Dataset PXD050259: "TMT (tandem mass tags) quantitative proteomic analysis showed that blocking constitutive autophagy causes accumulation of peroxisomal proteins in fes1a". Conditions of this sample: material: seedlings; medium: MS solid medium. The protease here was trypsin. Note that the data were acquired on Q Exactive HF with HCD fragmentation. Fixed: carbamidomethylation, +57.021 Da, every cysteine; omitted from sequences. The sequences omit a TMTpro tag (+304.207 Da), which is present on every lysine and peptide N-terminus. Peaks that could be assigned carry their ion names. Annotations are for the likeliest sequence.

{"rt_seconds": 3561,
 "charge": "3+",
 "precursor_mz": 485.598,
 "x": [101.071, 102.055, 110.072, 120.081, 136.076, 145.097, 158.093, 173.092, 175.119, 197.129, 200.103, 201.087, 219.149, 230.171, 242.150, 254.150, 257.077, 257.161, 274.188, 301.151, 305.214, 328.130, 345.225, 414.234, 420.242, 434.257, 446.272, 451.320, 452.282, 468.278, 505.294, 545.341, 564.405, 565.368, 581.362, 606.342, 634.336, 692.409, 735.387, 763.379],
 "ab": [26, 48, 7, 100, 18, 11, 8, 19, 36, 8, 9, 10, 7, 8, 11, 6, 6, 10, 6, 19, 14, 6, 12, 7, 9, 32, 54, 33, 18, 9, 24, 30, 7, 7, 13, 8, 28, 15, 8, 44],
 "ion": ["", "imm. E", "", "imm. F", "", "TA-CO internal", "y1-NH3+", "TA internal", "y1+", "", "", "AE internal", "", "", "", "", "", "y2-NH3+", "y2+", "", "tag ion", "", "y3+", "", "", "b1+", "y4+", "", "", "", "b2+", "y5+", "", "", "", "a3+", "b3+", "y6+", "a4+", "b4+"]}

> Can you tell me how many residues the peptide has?
It contains 10 residues.

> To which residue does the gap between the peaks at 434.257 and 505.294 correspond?
The observed gap, 71.037, agrees with the residue mass of alanine (A), 71.037.

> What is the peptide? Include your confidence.
1) EAEEFVTAVR [99%]

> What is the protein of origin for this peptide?
Exocyst subunit Exo70 family protein (AT9943_LOCUS22623, A0A7G2FNS0), residues 60 to 69; number of other genes with the same peptide: 5.

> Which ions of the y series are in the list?
y1, y2, y3, y4, y5 and y6.

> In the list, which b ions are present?
b1, b2, b3 and b4.

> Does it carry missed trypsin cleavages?
There are none.